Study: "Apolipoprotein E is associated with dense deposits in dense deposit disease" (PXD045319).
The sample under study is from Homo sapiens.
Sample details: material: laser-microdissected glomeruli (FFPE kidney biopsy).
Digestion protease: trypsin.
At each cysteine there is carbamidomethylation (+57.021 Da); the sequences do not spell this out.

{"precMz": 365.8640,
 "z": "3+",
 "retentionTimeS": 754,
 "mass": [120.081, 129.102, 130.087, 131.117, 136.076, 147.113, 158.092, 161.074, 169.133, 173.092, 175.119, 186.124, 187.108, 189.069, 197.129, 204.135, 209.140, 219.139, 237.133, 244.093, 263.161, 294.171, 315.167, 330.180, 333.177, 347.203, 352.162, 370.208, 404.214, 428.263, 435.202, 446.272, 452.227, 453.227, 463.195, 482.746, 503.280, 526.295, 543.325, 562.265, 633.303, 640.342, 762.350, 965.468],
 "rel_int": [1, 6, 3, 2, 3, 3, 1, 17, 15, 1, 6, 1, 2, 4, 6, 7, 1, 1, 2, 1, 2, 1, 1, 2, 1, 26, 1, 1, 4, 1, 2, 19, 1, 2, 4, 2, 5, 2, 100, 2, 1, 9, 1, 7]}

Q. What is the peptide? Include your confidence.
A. LQDVHVAEGK
Reliability: 99%

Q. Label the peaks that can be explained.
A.
| m/z | ion |
|---|---|
| 129.10 | y1-H2O |
| 130.09 | y1-NH3 |
| 147.11 | y1 |
| 186.12 | y2-H2O |
| 187.11 | y2-NH3 |
| 204.14 | y2 |
| 315.17 | y3-H2O |
| 333.18 | y3 |
| 370.21 | y7++ |
| 404.21 | y4 |
| 482.75 | y9-H2O++ |
| 503.28 | y5 |
| 640.34 | y6 |
| 965.47 | y9-NH3 |

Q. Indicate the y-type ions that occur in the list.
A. y1, y2, y3, y4, y5, y6 and y7.

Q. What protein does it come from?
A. Myosin light chain kinase, smooth muscle (MYLK, Q15746), residues 1104 to 1113.

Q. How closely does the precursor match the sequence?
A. The deviation from the calculated m/z of 365.8646 is -1.7 ppm.